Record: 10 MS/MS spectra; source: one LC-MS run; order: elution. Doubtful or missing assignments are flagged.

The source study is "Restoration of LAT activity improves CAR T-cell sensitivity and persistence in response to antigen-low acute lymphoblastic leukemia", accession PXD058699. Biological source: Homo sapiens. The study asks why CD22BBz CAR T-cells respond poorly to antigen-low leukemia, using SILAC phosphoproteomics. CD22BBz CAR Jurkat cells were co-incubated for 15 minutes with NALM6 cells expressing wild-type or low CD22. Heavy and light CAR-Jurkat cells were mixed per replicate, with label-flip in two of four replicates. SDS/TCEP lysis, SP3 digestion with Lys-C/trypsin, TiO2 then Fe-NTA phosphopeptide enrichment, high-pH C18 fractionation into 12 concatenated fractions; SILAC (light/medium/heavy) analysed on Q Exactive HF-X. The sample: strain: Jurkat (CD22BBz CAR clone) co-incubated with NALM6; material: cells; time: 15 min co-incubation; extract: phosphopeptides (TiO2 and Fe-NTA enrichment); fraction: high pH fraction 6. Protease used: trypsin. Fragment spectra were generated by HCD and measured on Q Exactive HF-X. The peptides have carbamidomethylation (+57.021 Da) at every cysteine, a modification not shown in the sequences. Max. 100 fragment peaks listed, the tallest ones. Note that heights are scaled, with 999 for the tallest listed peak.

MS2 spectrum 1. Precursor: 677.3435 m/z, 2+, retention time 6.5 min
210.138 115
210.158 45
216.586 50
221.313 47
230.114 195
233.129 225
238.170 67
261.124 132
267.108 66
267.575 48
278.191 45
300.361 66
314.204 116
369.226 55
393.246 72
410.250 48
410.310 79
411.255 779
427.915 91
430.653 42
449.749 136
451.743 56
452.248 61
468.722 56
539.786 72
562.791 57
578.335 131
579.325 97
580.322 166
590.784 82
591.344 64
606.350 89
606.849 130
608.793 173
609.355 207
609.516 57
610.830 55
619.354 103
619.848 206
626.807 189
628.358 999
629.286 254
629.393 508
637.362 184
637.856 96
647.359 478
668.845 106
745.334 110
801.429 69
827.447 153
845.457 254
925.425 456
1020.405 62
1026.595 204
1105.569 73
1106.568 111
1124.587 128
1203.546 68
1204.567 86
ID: TQSVR[Label:13C(6)]S[Phospho]PTPYK[Label:2H(4)]
P(correct): 99%
Molecular formula: C49[13C]6H87[2H]4N16O21P
Precursor mass error: -0.8 ppm
Intensity explained: 53%
Bonds covered: 6 of 10
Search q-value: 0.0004
Taxon: Homo sapiens
Order not shown by the fragments: T1-Q2, S3-R5, P7-T8
Annotation:
230.114	b2
233.129	internal-PY-CO
261.124	internal-PY
314.204	y2
393.246	y3-H2O
411.255	y3
562.791	y9++
578.335	b5
591.344	y5-H2O
609.355	y5
628.358	precursor-H3PO4++
647.359	b6-H3PO4
745.334	b6
845.457	b8-H3PO4
925.425	b8-H2O
1026.595	y9-H3PO4
1105.569	b10-H3PO4
1106.568	y9-H2O
1203.546	b10

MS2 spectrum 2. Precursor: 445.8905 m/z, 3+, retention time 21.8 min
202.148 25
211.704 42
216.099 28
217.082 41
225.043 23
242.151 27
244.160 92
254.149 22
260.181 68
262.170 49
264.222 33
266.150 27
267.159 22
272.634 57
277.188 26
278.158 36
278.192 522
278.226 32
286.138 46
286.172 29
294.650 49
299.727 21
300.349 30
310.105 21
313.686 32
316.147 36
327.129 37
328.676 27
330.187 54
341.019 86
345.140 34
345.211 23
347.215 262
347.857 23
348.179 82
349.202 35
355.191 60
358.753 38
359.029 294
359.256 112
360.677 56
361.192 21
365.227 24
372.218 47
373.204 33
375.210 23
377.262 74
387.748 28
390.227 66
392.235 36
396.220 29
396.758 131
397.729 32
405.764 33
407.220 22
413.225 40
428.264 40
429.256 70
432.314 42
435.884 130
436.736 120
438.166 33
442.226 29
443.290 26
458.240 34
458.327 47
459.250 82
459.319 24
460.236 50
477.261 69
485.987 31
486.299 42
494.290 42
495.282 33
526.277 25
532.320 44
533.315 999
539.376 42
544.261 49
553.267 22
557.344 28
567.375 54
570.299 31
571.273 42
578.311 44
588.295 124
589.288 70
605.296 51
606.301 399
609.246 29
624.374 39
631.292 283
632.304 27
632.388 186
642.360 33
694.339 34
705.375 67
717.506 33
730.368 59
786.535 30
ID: K[Label:2H(4)]EQSEVSVS[Phospho]PR[Label:13C(6)]
P(correct): 99%
Molecular formula: C45[13C]6H85[2H]4N16O23P
Precursor mass error: +1.5 ppm
Intensity explained: 56%
Bonds covered: 7 of 10
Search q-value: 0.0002
Taxon: Homo sapiens
Order not shown by the fragments: K1-E2, V8-S9, P10-R11
Annotation:
216.099	internal-QS
217.082	internal-SE
244.160	b2-H2O
260.181	y2-H2O
262.170	b2
267.159	y5-H3PO4++
272.634	y4++
278.192	y2
294.650	b5-H2O++
316.147	y5++
327.129	internal-EQS-H2O
345.140	internal-EQS
347.215	y3-H3PO4
372.218	b3-H2O
373.204	b3-NH3
390.227	b3
413.225	precursor-H3PO4+++
459.250	b4-H2O
460.236	b4-NH3
477.261	b4
533.315	y5-H3PO4
544.261	y4
578.311	a5
588.295	b5-H2O
589.288	b5-NH3
606.301	b5
631.292	y5
632.388	y6-H3PO4
705.375	b6
730.368	y6

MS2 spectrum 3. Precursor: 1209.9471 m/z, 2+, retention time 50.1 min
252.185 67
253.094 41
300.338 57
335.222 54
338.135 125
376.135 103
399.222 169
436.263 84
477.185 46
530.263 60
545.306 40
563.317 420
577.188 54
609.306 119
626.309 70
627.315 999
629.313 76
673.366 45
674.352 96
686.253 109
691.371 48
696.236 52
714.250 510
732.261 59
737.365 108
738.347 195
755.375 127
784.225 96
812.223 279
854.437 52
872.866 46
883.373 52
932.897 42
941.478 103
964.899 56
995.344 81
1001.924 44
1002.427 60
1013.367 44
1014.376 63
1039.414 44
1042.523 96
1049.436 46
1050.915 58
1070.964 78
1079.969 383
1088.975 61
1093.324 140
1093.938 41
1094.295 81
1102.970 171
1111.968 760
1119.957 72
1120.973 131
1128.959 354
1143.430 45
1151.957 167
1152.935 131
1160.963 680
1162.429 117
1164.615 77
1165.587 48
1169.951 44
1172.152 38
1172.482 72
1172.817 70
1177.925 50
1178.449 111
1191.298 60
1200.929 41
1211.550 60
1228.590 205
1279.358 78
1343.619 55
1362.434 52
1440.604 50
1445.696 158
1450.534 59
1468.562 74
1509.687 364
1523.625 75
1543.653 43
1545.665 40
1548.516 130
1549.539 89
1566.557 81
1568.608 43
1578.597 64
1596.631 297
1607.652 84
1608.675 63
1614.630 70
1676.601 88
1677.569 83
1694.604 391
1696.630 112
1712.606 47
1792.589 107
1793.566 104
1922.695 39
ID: YGGDS[Phospho]DHPS[Phospho]DGETSVQPMM[Oxidation]TK[Label:2H(4)]
P(correct): 99%
Molecular formula: C91H137[2H]4N25O44P2S2
Precursor mass error: +2.7 ppm
Intensity explained: 49%
Bonds covered: 12 of 20
Taxon: Homo sapiens
Order not shown by the fragments: Y1-D6, P8-S9, G11-E12, T20-K21
Annotation:
252.185	y2
253.094	internal-DH
335.222	y3-CH4SO
376.135	internal-PMM[Oxidation]
399.222	y3
477.185	internal-PMM[Oxidation]T
530.263	y4
563.317	y5-CH4SO
577.188	b6-H3PO4
609.306	y5-H2O
627.315	y5
691.371	y6-CH4SO
714.250	b7-H3PO4
737.365	y6-H2O
738.347	y6-NH3
755.375	y6
812.223	b7
854.437	y7
872.866	y15++
941.478	y8
964.899	y17-H3PO4++
1042.523	y9
1050.915	y19-H3PO4++
1093.324	b10-H3PO4
1160.963	precursor-H3PO4++
1191.298	b10
1200.929	precursor-H2O++
1211.550	y11-NH3
1228.590	y11
1343.619	y12
1509.687	y14-H3PO4
1566.557	b15-H3PO4
1607.652	y14
1694.604	b16-H3PO4
1792.589	b16
1922.695	b18-H3PO4

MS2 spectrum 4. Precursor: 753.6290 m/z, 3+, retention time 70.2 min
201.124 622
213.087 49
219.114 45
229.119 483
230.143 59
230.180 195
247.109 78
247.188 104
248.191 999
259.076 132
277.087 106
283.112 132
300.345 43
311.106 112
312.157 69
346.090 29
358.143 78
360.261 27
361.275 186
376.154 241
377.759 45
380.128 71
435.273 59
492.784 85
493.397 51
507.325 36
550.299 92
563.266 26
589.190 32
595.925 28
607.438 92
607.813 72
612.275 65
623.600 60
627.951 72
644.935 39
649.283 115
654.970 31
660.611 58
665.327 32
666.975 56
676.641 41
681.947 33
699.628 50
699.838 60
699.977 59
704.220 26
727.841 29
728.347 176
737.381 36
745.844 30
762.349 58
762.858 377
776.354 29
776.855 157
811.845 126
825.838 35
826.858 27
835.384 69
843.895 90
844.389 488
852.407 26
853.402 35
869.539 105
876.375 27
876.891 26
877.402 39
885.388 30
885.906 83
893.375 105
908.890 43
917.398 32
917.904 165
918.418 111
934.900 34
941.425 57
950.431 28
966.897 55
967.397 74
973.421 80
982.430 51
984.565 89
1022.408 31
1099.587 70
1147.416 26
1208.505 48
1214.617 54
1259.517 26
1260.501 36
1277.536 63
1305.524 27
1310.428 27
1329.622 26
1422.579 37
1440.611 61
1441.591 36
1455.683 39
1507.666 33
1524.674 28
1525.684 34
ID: VEM[Oxidation]YS[Phospho]GS[Phospho]DDDDDFNK[Label:2H(4)]LPK[Label:2H(4)]
P(correct): 98%
Molecular formula: C88H125[2H]8N21O42P2S
Precursor mass error: +1.6 ppm
Intensity explained: 54%
Bonds covered: 12 of 17
Taxon: Homo sapiens
Order not shown by the fragments: V1-E2, Y4-S7, P17-K18
Annotation:
201.124	a2
229.119	b2
230.180	y2-H2O
248.191	y2
259.076	internal-EM[Oxidation]-H2O
277.087	internal-EM[Oxidation]
283.112	internal-M[Oxidation]Y-CO
311.106	internal-M[Oxidation]Y
312.157	b3-CH4SO
346.090	internal-DDD
358.143	b3-H2O
361.275	y3
376.154	b3
377.759	y6++
435.273	y7++
492.784	y8++
493.397	y4
507.325	internal-FNK[Label:2H(4)]L
550.299	y9++
607.438	y5
607.813	y10++
665.327	y11++
699.838	y12-H3PO4++
728.347	y13-H3PO4++
811.845	y14-H3PO4++
869.539	y7
893.375	y15-H3PO4++
966.897	y16-H3PO4++
967.397	y16-H3PO4++ isotope
984.565	y8
1099.587	y9
1214.617	y10
1455.683	y13-H3PO4

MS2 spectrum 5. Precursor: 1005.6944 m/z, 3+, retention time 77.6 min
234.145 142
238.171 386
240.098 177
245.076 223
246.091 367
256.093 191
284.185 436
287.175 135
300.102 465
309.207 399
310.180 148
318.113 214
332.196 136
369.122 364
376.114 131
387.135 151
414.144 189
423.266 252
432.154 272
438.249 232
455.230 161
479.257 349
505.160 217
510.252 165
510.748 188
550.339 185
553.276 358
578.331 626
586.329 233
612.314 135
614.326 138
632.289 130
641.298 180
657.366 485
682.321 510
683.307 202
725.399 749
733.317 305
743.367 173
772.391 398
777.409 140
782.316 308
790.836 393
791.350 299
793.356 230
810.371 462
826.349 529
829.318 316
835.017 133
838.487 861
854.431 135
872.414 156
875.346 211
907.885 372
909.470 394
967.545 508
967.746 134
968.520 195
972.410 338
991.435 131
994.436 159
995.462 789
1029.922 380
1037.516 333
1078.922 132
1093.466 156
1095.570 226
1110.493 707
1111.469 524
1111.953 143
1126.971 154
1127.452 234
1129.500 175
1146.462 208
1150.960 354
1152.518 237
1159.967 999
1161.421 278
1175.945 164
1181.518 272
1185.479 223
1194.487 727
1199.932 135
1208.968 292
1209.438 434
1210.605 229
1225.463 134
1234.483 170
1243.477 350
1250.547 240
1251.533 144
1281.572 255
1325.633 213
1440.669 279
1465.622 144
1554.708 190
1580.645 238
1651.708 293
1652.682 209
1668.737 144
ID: EGMNPS[Phospho]YDEYADS[Phospho]DEDQHDAYLER[Label:13C(6)]
P(correct): 95%
Molecular formula: C112[13C]6H167N31O56P2S
Precursor mass error: +1.4 ppm
Intensity explained: 32%
Bonds covered: 14 of 23
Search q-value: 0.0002
Taxon: Homo sapiens
Order not shown by the fragments: E1-M3, P5-Y7, D8-Y10, A11-D12, S13-D14, E23-R24
Annotation:
300.102	b3-H2O
310.180	y2
318.113	b3
414.144	b4-H2O
423.266	y3
432.154	b4
455.230	y7++
510.252	y8-H2O++
510.748	y8-NH3++
586.329	y4
632.289	y10-H2O++
641.298	y10++
657.366	y5
733.317	y12-H3PO4++
772.391	y6
782.316	y12++
790.836	y13-H3PO4++
826.349	y14-H3PO4++
875.346	y14++
907.885	y15-H3PO4++
909.470	y7
972.410	y16-H3PO4++
1029.922	y17-H3PO4++
1037.516	y8
1078.922	y17++
1111.469	y18-H3PO4++
1152.518	y9
1243.477	y20-H3PO4++
1281.572	y10
1465.622	y12-H3PO4
1580.645	y13-H3PO4
1651.708	y14-H3PO4

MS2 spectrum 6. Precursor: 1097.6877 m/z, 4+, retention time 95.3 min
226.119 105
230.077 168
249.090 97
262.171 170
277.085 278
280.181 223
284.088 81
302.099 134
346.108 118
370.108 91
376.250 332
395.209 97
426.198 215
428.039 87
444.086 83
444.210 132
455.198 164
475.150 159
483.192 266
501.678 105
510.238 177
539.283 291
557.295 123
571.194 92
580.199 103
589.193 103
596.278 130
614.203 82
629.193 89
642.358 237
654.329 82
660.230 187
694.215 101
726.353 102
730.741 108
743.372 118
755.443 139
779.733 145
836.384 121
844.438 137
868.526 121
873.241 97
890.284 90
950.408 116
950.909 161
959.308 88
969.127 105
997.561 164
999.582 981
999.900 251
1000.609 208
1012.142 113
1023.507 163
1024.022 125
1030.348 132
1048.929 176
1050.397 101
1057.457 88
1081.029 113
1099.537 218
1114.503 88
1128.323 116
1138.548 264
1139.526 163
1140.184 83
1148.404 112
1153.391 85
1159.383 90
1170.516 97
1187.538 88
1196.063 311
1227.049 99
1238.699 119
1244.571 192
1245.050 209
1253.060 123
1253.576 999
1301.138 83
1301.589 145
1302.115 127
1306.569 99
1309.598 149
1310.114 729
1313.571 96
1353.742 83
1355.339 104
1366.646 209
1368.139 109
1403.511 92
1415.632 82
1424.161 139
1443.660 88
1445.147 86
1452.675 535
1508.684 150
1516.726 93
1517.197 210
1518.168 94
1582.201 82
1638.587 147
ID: M[Oxidation]ES[Phospho]EGGADDS[Phospho]AEEGDLLDDDDNEDR[Label:13C(6)]GDDQLELIK[Label:2H(4)]DDEK[Label:2H(4)]
P(correct): 99%
Molecular formula: C159[13C]6H251[2H]8N45O88P2S
Precursor mass error: +3.2 ppm
Intensity explained: 49%
Bonds covered: 22 of 37
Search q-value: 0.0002
Taxon: Homo sapiens
Order not shown by the fragments: M1-E2, E4-D8, D9-E12, N22-D27, Q29-L30, E37-K38
Annotation:
230.077	internal-DN
249.090	a2
262.171	y2-H2O
277.085	b2
280.181	y2
302.099	internal-ADD
346.108	b3-H3PO4
395.209	y3
444.086	b3
475.150	b4-H3PO4
510.238	y4
589.193	b6-H3PO4
642.358	y5
660.230	b7-H3PO4
694.215	b7-CH4SO
755.443	y6
868.526	y7
873.241	b8
890.284	b9-H3PO4
997.561	y8
1023.507	y17++
1081.029	y18++
1128.323	b11-H3PO4
1138.548	y19++
1187.538	y20-NH3++
1196.063	y20++
1238.699	y10
1244.571	y21-H2O++
1245.050	y21-NH3++
1253.576	y21++
1301.589	y22-NH3++
1310.114	y22++
1353.742	y11
1355.339	b12
1366.646	y23++
1415.632	y24-NH3++
1424.161	y24++
1443.660	y25-H2O++
1452.675	y25++
1508.684	y26-NH3++
1517.197	y26++

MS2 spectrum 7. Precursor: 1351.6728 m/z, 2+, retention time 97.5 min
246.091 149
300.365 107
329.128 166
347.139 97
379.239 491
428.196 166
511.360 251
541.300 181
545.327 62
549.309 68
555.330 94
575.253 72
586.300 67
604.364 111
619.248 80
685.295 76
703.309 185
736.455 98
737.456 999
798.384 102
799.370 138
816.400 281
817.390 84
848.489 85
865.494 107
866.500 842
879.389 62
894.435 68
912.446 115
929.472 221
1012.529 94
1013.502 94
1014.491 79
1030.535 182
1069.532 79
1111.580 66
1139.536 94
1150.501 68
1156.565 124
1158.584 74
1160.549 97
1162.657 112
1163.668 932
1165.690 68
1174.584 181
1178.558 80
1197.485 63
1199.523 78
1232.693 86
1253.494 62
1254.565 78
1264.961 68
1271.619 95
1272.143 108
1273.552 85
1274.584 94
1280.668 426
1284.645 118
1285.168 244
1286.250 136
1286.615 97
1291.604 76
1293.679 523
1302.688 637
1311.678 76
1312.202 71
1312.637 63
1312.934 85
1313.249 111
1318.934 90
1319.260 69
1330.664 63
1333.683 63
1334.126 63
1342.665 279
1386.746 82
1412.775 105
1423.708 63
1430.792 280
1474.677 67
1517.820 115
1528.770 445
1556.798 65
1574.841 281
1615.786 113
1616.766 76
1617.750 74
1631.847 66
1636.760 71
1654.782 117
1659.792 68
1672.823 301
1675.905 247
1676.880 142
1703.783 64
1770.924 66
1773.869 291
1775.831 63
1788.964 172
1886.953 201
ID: NMTVEQLLTGSPTS[Phospho]PTVEPEK[Label:2H(4)]PTR[Label:13C(6)]
P(correct): 99%
Molecular formula: C105[13C]6H183[2H]4N30O43PS
Precursor mass error: +1.2 ppm
Intensity explained: 61%
Bonds covered: 16 of 23
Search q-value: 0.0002
Taxon: Homo sapiens
Order not shown by the fragments: N1-M2, V4-E5, P15-V17, P19-E20, P22-R24
Annotation:
246.091	b2
329.128	b3-H2O
347.139	b3
379.239	y3
428.196	b4-H2O
511.360	y4
575.253	b5
685.295	b6-H2O
703.309	b6
737.456	y6
798.384	b7-H2O
799.370	b7-NH3
816.400	b7
848.489	y7-H2O
866.500	y7
912.446	b8-NH3
929.472	b8
1013.502	b9-NH3
1030.535	b9
1069.532	b10-H2O
1156.565	b11-H2O
1163.668	y10
1174.584	b11
1232.693	y11-H3PO4
1271.619	b12
1302.688	precursor-H3PO4++
1330.664	y11
1342.665	precursor-H2O++
1430.792	y13-H3PO4
1517.820	y14-H3PO4
1528.770	y13
1574.841	y15-H3PO4
1615.786	y14
1672.823	y15
1675.905	y16-H3PO4
1773.869	y16
1788.964	y17-H3PO4
1886.953	y17

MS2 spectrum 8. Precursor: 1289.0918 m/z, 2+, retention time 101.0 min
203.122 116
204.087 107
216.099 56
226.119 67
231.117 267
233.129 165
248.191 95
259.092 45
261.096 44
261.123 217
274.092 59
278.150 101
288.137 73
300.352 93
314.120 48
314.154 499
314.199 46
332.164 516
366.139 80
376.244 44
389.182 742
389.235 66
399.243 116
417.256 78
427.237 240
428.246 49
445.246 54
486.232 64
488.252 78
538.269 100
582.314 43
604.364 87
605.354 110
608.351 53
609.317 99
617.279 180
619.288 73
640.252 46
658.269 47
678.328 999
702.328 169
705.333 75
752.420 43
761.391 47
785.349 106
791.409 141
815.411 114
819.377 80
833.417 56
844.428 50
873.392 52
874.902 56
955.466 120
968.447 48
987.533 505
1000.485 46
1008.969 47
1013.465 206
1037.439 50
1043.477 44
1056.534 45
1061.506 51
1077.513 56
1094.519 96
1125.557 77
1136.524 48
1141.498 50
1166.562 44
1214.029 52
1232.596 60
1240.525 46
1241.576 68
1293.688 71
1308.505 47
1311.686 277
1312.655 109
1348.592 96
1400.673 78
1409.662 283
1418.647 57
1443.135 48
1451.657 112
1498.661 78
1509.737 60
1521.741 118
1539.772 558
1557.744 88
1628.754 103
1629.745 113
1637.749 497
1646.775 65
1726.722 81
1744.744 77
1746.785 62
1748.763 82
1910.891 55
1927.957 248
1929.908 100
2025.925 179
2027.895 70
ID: VMTIPYQPM[Oxidation]PASS[Phospho]PVICAGGQDR[Label:13C(6)]
P(correct): 65%
Lower-ranked matches: VMTIPYQPM[Oxidation]PAS[Phospho]SPVICAGGQDR[Label:13C(6)] - 15%
These differ only in where the modification sits.
Annotation under the best match:
203.122	a2
231.117	b2
278.150	y2-H2O
314.154	b3-H2O
332.164	b3
417.256	a4
427.237	b4-H2O
445.246	b4
538.269	y5
658.269	y12-NH3++
815.411	b7-H2O
833.417	b7
1061.506	y10-NH3
1077.513	b9
1646.775	y16-H3PO4
1726.722	y16-H2O
1744.744	y16

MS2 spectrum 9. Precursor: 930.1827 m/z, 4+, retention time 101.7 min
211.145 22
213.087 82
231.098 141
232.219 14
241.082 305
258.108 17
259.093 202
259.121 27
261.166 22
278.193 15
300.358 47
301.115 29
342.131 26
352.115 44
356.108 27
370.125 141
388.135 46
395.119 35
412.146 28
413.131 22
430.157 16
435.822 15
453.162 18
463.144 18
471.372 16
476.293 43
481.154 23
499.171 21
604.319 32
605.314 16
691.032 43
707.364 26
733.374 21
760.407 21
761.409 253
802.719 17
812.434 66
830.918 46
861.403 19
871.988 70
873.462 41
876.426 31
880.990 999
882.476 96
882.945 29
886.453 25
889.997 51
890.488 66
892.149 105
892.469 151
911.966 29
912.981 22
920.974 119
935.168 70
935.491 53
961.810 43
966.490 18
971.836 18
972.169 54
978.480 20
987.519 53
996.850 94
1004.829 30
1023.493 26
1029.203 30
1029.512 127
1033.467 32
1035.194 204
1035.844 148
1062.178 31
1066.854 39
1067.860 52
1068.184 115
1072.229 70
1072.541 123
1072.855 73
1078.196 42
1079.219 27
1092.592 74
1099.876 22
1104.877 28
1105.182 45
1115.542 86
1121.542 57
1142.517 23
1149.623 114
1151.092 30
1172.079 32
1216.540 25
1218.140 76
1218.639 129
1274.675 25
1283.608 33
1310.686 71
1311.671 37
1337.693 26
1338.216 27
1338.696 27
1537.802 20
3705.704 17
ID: EEEEDGQEGS[Phospho]IHNLPLVTSQR[Label:13C(6)]PFYDGPMPTPR[Label:13C(6)]
P(correct): 99%
Molecular formula: C144[13C]12H238N43O58PS
Precursor mass error: +4.3 ppm
Intensity explained: 33%
Bonds covered: 16 of 31
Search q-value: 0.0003
Taxon: Homo sapiens
Order not shown by the fragments: G6-S10, L16-T18, S19-R21, P22-Y24, G26-M28, P29-T30, P31-R32
Annotation:
231.098	a2
241.082	b2-H2O
259.093	b2
261.166	y2-NH3
278.193	y2
301.115	internal-DGQ
370.125	b3-H2O
388.135	b3
430.157	internal-EDGQ
476.293	y4
499.171	b4-H2O
691.032	y18+++
761.409	y7
812.434	y21+++
830.918	y14++
876.426	y8
987.519	y17++
1029.512	y27+++
1067.860	y28+++
1092.592	y19++
1149.623	y20++
1218.140	y21++
1218.639	y21++ isotope
1274.675	y22++
1283.608	y11
1337.693	y24-H3PO4++

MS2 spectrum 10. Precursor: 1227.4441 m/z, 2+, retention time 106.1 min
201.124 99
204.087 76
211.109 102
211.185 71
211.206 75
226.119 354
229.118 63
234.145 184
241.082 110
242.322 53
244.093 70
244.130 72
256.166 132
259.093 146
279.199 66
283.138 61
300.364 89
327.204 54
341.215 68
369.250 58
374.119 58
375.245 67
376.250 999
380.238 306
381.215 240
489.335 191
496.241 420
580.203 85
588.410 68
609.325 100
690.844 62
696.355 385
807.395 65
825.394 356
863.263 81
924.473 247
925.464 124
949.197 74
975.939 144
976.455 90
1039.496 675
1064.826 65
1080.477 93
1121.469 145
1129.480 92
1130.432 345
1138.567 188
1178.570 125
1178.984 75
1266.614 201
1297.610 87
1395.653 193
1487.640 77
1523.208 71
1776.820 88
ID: GQES[Phospho]S[Phospho]S[Phospho]DQEQVDVESIDFSK
P(correct): 90%
Molecular formula: C90H143N24O50P3
Precursor mass error: +5.7 ppm
Intensity explained: 37%
Bonds covered: 11 of 19
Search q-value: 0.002
Taxon: Homo sapiens
Order not shown by the fragments: G1-Q8, S19-K20
Annotation:
234.145	y2
381.215	y3
496.241	y4
609.325	y5
696.355	y6
807.395	y7-H2O
825.394	y7
924.473	y8
1039.496	y9
1138.567	y10
1266.614	y11
1395.653	y12